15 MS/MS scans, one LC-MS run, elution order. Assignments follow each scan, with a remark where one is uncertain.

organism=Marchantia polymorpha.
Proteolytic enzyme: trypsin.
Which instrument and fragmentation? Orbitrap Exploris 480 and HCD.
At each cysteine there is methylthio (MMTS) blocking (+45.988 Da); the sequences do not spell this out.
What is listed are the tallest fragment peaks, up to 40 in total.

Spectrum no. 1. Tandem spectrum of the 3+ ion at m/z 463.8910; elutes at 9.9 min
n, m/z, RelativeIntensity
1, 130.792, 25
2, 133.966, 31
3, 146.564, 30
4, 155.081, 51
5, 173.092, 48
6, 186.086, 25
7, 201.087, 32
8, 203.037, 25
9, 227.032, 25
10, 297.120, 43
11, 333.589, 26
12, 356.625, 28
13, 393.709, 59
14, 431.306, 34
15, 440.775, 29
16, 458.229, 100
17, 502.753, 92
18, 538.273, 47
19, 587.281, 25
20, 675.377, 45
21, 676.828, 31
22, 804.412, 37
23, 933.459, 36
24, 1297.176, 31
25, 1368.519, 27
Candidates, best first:
* EANAAEEEDKKR | 99%
Elemental formula: C55H92N18O24
Mass error: -1.4 ppm
Matched intensity: 61%
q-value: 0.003
Order not shown by the fragments: E1-A2, E8-D9, K10-R12
Peaks accounted for:
458.229,y7-H2O 2+
502.753,y8 2+
393.709,y6-H2O 2+
173.092,a2
538.273,y9 2+
675.377,y5
297.120,b3-H2O
804.412,y6
933.459,y7
431.306,y3
201.087,b2
186.086,internal AN

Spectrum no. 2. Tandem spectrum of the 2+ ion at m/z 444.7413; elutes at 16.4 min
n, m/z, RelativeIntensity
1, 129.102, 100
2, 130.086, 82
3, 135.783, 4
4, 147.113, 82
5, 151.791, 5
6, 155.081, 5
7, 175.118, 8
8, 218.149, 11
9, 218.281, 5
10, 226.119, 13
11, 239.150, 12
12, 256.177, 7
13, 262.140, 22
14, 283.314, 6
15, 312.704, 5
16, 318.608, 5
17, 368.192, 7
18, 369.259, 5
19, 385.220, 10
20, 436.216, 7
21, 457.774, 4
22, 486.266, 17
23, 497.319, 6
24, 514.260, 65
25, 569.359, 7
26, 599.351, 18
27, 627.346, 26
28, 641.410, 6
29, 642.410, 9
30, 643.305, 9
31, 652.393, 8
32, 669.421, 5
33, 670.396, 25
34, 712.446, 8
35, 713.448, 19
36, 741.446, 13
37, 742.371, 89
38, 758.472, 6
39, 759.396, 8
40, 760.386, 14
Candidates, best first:
* VREELDK | 85%
* none of these | 15%
Elemental formula: C37H65N11O14
Mass error: -3.6 ppm
Matched intensity: 70%
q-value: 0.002
Order not shown by the fragments: V1-R2
Peaks accounted for:
129.102,y1-H2O
742.371,b6
130.086,y1-NH3
147.113,y1
514.260,b4
627.346,b5
262.140,y2
599.351,a5
486.266,a4
239.150,b2-NH3
385.220,b3
256.177,b2
368.192,b3-NH3

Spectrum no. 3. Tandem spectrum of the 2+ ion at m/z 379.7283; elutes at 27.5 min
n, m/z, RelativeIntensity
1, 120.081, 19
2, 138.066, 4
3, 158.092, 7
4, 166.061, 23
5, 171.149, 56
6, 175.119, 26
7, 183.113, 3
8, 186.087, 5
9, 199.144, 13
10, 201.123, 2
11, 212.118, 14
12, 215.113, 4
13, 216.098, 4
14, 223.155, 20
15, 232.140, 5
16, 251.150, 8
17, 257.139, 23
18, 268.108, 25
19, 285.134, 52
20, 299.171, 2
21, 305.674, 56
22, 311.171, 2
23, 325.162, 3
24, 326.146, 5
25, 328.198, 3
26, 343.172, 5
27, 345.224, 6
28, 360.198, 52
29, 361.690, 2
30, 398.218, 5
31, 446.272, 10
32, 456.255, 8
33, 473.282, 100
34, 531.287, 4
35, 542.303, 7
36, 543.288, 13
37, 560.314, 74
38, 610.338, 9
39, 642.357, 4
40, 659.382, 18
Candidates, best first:
* VVNTLGR | 99%
Elemental formula: C32H59N11O10
Mass error: -3.4 ppm
Matched intensity: 35%
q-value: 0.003
Order not shown by the fragments: none
Peaks accounted for:
560.314,y5
171.149,a2
175.119,y1
659.382,y6
543.288,y5-NH3
199.144,b2
446.272,y4
542.303,y5-H2O
158.092,y1-NH3
345.224,y3
232.140,y2
215.113,y2-NH3
642.357,y6-NH3
328.198,y3-NH3

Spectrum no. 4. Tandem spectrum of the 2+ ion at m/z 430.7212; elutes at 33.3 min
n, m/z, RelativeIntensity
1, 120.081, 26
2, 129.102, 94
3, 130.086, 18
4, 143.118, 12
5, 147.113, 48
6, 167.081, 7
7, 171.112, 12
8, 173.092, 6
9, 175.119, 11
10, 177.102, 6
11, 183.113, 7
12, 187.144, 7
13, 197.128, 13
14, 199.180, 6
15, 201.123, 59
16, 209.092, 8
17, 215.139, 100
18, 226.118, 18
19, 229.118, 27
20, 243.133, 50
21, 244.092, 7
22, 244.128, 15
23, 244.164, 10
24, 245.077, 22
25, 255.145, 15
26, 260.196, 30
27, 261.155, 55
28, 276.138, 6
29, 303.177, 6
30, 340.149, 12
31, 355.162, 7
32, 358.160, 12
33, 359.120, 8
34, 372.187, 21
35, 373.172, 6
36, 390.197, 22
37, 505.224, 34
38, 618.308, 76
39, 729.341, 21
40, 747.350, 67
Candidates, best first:
* IELDENK | 98%
Elemental formula: C36H61N9O15
Mass error: -1.0 ppm
Matched intensity: 78%
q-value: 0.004
Order not shown by the fragments: none
Peaks accounted for:
215.139,a2
129.102,y1-H2O
618.308,y5
747.350,y6
201.123,internal LD-CO
261.155,y2
243.133,b2
147.113,y1
505.224,y4
229.118,internal LD
245.077,internal DE
390.197,y3
729.341,y6-H2O
372.187,y3-H2O
130.086,y1-NH3
244.128,y2-NH3
340.149,internal ELD-H2O
358.160,internal ELD
359.120,internal DEN
244.092,internal EN
373.172,y3-NH3

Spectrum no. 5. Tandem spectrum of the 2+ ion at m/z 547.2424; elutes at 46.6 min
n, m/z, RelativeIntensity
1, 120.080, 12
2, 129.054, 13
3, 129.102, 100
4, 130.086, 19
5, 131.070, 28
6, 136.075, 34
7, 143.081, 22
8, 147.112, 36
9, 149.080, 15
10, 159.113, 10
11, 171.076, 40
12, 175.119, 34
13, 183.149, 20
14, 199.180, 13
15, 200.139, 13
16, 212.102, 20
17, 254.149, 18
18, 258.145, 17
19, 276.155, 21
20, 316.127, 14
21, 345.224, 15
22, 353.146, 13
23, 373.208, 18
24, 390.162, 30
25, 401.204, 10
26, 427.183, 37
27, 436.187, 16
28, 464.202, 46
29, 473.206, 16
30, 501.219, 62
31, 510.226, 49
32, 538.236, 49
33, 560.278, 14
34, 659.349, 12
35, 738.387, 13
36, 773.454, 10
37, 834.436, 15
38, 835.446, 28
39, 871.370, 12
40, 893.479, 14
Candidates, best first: not identified

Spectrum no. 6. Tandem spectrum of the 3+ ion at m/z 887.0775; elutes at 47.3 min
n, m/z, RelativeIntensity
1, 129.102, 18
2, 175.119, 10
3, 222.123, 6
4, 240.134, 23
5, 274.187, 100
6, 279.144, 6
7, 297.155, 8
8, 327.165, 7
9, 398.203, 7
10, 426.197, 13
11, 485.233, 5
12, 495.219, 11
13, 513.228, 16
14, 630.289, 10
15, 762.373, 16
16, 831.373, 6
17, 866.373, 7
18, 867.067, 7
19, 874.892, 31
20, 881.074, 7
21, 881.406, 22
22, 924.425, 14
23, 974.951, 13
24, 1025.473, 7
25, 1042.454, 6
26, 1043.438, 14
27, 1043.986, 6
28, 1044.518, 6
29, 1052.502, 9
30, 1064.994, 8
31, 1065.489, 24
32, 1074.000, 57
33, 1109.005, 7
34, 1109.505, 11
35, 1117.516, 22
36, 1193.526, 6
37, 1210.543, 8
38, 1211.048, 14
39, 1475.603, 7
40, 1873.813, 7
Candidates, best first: no reliable match

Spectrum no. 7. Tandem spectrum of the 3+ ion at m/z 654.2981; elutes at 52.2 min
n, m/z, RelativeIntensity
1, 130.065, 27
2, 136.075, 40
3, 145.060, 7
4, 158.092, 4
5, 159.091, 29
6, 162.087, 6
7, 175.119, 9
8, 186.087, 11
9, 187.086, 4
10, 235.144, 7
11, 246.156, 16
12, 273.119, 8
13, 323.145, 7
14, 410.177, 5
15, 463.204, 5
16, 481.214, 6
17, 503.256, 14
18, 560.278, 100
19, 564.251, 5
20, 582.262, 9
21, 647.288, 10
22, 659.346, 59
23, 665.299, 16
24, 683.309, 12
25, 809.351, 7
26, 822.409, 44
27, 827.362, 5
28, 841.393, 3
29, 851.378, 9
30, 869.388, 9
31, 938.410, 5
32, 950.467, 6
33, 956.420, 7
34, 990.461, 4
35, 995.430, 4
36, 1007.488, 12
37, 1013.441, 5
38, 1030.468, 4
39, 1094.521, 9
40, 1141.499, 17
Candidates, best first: no reliable match
A peptide near this m/z would explain some peaks: NAHSATTWSGQYVGGAEAR, charge 3, m/z 654.97; its peaks: y1 175.119, b2 186.087, y2 246.156, b3 323.145, b4 410.177, b5 481.214, y5 503.256, y6 560.278, b6 582.262, y7 659.346, b7 683.309, y8 822.409, b8 869.388, y9 950.467, b9 956.420, y10 1007.488, b10 1013.441, y11 1094.521, b11 1141.499

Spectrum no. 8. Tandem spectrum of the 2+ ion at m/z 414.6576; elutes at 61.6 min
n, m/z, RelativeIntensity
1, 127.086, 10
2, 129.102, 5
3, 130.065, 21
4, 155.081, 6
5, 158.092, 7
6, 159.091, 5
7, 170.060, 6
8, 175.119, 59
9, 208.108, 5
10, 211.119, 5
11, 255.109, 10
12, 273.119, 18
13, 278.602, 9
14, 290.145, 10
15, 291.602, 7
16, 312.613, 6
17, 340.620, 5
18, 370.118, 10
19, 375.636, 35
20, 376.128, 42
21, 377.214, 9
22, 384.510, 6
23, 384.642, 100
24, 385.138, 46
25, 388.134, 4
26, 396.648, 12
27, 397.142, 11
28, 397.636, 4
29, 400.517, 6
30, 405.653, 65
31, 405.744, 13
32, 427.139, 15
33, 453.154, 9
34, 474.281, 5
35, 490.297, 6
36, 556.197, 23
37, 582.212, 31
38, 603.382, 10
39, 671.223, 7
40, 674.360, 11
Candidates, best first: no peptide assigned

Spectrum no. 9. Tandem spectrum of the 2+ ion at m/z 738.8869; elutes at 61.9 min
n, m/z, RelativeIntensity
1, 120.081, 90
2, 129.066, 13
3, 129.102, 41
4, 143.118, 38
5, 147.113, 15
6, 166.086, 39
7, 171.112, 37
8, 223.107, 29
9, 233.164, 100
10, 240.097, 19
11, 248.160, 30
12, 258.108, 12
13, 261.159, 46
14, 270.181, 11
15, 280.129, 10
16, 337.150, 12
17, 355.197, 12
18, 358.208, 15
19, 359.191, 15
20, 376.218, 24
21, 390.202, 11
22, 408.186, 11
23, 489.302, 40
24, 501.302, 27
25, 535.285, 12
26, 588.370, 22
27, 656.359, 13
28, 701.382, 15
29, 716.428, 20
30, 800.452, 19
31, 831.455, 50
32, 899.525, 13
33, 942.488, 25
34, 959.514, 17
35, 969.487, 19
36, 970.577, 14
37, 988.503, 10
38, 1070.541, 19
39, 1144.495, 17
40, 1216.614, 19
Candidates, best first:
* FLEQQNQVLETK | 95%
Elemental formula: C65H105N17O22
Mass error: -1.9 ppm
Matched intensity: 52%
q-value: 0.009
Order not shown by the fragments: F1-L2, N6-E10
Peaks accounted for:
233.164,a2
120.081,imm. F
831.455,y7
261.159,b2
129.102,y1-H2O
248.160,y2
942.488,y8-NH3
1070.541,y9-NH3
1216.614,y10
240.097,internal EQ-H2O
959.514,y8
147.113,y1
359.191,y3-H2O
535.285,y9-H2O 2+
258.108,internal EQ
390.202,b3

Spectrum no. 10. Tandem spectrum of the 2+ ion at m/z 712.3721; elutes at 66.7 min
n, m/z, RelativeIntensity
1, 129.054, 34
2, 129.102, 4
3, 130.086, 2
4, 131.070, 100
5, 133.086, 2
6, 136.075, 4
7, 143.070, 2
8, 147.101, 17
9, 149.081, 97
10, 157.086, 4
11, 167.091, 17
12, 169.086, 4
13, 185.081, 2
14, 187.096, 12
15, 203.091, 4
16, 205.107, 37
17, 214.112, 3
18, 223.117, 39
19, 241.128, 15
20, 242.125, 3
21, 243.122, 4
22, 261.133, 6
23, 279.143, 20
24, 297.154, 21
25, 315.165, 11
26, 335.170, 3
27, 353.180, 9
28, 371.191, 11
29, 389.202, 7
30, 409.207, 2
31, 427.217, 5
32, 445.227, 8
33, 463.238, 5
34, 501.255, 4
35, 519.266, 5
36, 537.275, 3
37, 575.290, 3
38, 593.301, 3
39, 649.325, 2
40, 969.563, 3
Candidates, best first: not identified

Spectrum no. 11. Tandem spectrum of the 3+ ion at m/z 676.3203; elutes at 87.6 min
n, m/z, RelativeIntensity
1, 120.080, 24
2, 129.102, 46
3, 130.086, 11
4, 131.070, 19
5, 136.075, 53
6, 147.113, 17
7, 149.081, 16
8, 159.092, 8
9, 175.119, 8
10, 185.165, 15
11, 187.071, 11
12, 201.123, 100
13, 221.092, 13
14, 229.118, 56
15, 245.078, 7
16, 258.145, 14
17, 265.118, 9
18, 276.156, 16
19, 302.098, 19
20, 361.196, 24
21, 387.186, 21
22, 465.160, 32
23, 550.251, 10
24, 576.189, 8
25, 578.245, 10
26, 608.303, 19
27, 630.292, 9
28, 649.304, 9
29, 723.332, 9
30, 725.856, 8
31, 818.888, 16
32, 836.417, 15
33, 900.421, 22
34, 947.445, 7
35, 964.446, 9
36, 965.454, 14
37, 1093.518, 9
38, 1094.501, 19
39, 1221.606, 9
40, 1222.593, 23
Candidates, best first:
* VEYGEDIKEELNGFQEK | 95%
Elemental formula: C89H135N21O33
Mass error: -6.9 ppm
Matched intensity: 67%
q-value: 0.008
Order not shown by the fragments: Y3-E5, D6-I7, E9-N12, G13-Q15
Peaks accounted for:
201.123,a2
229.118,b2
136.075,imm. Y
129.102,y1-H2O
465.160,internal YGED
120.080,imm. F
387.186,y3-NH3
608.303,y5
302.098,internal GED
147.113,y1
276.156,y2
258.145,y2-H2O
221.092,internal YG
187.071,internal GE
130.086,y1-NH3
550.251,a5
578.245,b5
964.446,y16 2+
1221.606,y10
1093.518,y9
245.078,internal ED
947.445,y8-NH3

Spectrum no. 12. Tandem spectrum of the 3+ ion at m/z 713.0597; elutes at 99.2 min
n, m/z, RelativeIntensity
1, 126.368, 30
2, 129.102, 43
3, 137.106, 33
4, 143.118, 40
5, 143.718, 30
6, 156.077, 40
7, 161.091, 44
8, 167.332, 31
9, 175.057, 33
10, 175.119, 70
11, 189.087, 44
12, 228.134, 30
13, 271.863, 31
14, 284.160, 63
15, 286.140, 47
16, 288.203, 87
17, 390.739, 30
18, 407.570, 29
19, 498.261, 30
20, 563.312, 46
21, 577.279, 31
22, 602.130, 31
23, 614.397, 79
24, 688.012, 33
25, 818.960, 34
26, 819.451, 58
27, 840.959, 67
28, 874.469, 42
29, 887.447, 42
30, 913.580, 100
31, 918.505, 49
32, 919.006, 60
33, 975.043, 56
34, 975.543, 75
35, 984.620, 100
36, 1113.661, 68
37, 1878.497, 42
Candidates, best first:
* STLAQKEEHEASLVQVLVR | 99%
Elemental formula: C92H157N27O31
Mass error: +1.6 ppm
Matched intensity: 55%
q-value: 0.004
Order not shown by the fragments: S1-T2, A4-Q5, K6-E8, S12-V14, Q15-V18
Peaks accounted for:
913.580,y8
984.620,y9
614.397,y5
975.543,y17 2+ 13C
175.119,y1
1113.661,y10
284.160,b3-H2O
919.006,y16 2+ 13C
975.043,y17 2+
918.505,y16 2+
161.091,a2
189.087,b2
887.447,b8
874.469,y15-NH3 2+
818.960,y14 2+
577.279,b10 2+
228.134,internal VQ

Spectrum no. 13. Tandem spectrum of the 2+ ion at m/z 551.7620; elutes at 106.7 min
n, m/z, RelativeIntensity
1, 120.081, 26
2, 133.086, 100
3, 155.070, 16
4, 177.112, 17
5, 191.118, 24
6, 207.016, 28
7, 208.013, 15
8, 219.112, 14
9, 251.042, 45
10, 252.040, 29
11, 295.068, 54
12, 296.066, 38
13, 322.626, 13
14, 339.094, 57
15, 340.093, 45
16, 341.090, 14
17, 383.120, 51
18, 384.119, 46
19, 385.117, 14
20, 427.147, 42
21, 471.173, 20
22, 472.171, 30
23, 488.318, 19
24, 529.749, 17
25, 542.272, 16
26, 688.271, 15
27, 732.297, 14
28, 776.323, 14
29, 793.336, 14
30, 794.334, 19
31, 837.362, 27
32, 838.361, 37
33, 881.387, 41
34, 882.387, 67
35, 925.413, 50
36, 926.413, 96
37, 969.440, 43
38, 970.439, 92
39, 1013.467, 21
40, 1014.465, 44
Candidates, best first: unassigned

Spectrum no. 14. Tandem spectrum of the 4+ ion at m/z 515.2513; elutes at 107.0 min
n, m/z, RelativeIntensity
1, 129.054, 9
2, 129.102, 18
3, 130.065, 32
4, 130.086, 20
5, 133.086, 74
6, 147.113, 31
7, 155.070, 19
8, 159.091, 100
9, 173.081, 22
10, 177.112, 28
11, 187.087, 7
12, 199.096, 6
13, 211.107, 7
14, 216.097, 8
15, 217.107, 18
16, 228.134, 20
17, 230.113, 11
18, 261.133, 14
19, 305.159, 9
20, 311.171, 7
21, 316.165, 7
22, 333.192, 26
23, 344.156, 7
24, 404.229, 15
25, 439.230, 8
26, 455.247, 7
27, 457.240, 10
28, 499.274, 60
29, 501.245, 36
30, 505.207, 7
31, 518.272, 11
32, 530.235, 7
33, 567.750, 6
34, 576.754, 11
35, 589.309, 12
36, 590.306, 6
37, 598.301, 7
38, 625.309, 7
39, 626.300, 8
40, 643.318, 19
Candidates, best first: none found

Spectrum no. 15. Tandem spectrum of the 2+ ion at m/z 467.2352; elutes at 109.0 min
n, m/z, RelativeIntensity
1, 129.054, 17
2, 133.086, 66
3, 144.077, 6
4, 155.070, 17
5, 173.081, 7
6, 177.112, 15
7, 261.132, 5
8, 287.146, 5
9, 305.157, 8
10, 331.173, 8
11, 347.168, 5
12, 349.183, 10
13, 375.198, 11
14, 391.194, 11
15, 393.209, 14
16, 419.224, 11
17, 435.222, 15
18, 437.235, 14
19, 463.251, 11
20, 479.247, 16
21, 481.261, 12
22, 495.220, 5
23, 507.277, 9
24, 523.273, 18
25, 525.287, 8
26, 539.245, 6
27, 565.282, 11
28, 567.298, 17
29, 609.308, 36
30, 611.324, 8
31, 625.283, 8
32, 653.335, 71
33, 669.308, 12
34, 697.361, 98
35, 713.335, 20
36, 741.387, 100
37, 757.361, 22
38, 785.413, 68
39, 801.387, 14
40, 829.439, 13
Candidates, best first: no reliable match